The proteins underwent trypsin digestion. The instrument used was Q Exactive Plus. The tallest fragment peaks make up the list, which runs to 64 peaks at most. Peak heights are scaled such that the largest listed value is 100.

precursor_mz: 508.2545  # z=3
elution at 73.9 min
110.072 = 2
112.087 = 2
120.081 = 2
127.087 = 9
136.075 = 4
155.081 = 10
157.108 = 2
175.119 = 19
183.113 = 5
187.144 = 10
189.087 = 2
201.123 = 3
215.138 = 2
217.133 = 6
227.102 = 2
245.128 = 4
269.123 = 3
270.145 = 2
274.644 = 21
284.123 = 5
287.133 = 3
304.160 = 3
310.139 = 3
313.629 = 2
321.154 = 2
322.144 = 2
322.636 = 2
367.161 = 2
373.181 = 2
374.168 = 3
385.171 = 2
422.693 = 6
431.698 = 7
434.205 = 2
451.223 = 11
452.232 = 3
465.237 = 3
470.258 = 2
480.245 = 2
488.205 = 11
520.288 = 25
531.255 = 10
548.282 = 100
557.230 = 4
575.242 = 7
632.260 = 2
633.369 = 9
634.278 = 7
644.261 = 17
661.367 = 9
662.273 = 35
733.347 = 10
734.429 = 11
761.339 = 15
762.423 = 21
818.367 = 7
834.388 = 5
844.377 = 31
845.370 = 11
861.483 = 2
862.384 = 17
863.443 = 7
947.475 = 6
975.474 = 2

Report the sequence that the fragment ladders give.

At charge 3+, a precursor m/z of 508.2545 gives a neutral mass of 1521.742 Da.

y ladder, starting at 19.018 for water plus a proton, read from the C-terminus:
y1 175.119: +156.101 = R
y2 304.160: +129.041 = E
y3 451.223: +147.063 = F
y4 548.282: +97.059 = P
y5 661.367: +113.085 = L/I
y6 762.423: +101.056 = T
y7 861.483: +99.060 = V
Last y -> MH+ (whole peptide): 661.27 = an open gap

From the N-terminus, the b series, with one proton (1.007) as its origin:
b(n) 373.181: +372.174 = tentatively W + W
b(n) 488.205: +115.024 = D
b(n) 575.242: +87.037 = S
b(n) 662.273: +87.031 = S
b(n) 761.339: +99.066 = V
b(n) 862.384: +101.045 = T
b(n) 975.474: +113.090 = L/I

Result: {372.174}DSSVTLPFER, incomplete where a mass is shown. Any L could be I.

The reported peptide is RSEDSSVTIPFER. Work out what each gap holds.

RSE weighs 372.176, for the gap of 372.174.
Whole peptide: calculated 1521.742 Da, measured 1521.742.

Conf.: firm
Ions assigned: 112.087 -> R-NH3 immonium | 120.081 -> F immonium | 157.108 -> y1-H2O | 175.119 -> y1 | 183.113 -> internal VT-H2O | 187.144 -> internal TI-CO | 201.123 -> internal VT | 215.138 -> internal TI | 217.133 -> internal PF-CO | 245.128 -> internal PF | 274.644 -> y4++ | 287.133 -> y2-NH3 | 304.160 -> y2 | 322.636 -> b6-H2O++ | 373.181 -> b3 | 374.168 -> internal PFE | 422.693 -> b8-H2O++ | 431.698 -> b8++ | 434.205 -> y3-NH3 | 451.223 -> y3 | 488.205 -> b4 | 531.255 -> y4-NH3 | 548.282 -> y4 | 557.230 -> b5-H2O | 575.242 -> b5 | 634.278 -> a6 | 644.261 -> b6-H2O | 661.367 -> y5 | 662.273 -> b6 | 733.347 -> a7 | 761.339 -> b7 | 762.423 -> y6 | 834.388 -> a8 | 844.377 -> b8-H2O | 845.370 -> b8-NH3 | 861.483 -> y7 | 862.384 -> b8 | 947.475 -> a9 | 975.474 -> b9